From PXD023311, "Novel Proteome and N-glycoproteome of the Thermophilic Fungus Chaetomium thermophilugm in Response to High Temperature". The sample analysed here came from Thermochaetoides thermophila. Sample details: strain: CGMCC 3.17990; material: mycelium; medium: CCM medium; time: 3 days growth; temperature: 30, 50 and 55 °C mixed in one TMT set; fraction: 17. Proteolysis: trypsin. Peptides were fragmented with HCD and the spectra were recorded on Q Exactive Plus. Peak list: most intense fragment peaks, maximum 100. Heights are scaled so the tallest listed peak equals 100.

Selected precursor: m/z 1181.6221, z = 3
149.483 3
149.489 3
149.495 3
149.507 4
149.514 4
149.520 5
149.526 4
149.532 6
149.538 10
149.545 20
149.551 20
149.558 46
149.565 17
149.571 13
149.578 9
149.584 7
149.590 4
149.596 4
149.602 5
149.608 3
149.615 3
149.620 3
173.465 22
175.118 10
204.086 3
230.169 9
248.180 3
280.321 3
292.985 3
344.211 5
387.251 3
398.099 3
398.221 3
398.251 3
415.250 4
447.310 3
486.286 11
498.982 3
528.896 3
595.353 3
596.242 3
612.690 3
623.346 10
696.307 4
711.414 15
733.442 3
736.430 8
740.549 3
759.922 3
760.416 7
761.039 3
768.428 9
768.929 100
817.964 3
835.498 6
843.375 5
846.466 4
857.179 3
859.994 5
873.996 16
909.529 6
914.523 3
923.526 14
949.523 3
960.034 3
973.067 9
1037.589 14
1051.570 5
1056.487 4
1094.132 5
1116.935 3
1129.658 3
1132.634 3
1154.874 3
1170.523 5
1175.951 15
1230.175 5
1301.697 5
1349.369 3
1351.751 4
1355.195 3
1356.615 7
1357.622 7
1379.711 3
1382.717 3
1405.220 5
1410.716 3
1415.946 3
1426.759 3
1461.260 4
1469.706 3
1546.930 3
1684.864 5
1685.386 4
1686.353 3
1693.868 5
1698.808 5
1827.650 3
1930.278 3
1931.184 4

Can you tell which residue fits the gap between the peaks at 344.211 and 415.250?
The peaks are 71.039 apart, matching alanine (A) with residue mass 71.037.

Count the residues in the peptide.
Peptide length = 26 residues.

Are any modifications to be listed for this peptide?
Yes, namely a TMT 6/10/11-plex tag on the N-terminus and a TMT 6/10/11-plex tag on K8.

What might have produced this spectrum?
[+229.1629]-NAAHLVNK[+229.1629]DDPLVVEIWNNVFMQFDR
Match confidence: confident
Next best: none in contention

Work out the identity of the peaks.
175.118 y1, 230.169 tag ion, 344.211 b1, 387.251 a2, 398.221 b2-NH3, 415.250 b2, 486.286 b3, 595.353 a4, 623.346 b4, 696.307 y5, 711.414 b9^2, 736.430 b5, 759.922 b10-H2O^2, 760.416 b10-NH3^2, 768.929 b10^2, 835.498 b6, 843.375 y6, 873.996 b12^2, 914.523 b13-H2O^2, 923.526 b13^2, 973.067 b14^2, 1037.589 b15^2, 1056.487 y8, 1094.132 b16^2, 1170.523 y9, 1175.951 p-NH3^3, 1356.615 y10, 1357.622 y10 13C, 1469.706 y11, 1684.864 b25^2

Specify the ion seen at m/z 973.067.
What appears at m/z 973.067 is b14^2, namely the first 14 residues (NAAHLVNKDDPLVV), charge 2+.

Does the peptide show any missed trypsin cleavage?
Cleavage did not occur after K8; the total is 1.